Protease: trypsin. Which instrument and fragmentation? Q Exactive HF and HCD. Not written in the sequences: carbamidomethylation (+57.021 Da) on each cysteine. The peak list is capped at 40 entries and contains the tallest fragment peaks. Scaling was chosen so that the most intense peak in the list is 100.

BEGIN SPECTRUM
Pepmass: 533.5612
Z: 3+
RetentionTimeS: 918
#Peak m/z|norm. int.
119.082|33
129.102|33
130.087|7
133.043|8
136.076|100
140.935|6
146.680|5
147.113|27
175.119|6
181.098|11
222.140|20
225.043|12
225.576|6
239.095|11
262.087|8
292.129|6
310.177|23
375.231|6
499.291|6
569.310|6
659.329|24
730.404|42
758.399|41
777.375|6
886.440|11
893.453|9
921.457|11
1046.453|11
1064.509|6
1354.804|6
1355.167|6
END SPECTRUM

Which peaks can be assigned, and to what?
y1: 175.119
y3: 375.231
y5: 569.310
y8: 886.440
y9: 1046.453
b2: 262.087
C(cam) immonium: 133.043
Y immonium: 136.076

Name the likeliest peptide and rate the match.
TCYQCSETGHISR, near certain

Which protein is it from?
CCHC-type domain-containing protein (SMACR_07647, A0A8S8ZY21), residues 173 to 185.

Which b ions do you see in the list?
b2.